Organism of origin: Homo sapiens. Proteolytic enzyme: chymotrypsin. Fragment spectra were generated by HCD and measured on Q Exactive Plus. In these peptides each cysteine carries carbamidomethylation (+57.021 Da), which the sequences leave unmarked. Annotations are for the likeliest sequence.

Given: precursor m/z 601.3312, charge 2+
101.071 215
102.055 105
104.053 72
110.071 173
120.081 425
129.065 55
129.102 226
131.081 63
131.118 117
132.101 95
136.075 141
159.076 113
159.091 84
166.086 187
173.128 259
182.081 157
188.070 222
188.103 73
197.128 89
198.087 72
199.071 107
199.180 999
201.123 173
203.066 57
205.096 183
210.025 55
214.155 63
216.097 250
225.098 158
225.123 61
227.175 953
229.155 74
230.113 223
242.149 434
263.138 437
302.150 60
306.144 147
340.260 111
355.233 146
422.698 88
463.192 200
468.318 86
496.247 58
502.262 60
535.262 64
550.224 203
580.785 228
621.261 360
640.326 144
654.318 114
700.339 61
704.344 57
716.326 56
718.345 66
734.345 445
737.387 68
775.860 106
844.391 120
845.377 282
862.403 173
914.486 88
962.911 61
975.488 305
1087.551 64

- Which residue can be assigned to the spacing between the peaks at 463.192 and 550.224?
  For a gap of 87.032, the match is serine (S), with residue mass 87.032.

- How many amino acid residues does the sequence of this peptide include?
  Length: 11 residues.

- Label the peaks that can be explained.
  199.180	a(2)
227.175	b(2)
734.345	y(7)
242.149	LQ internal
621.261	y(6)
975.488	y(9)
845.377	y(8)-NH3
101.071	imm Q
550.224	y(5)
463.192	y(4)
110.071	imm H
862.403	y(8)
225.098	SH internal
182.081	y(1)
355.233	LLQ internal
136.075	imm Y
844.391	y(8)-H2O
159.076	AS internal
340.260	b(3)
422.698	y(8)-H2O²⁺
468.318	b(4)
131.081	AS-CO internal
214.155	LQ-CO internal

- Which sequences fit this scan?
    LLLQIASHSGY: secure

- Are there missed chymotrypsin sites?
  3 in total, after L1, L2 and L3.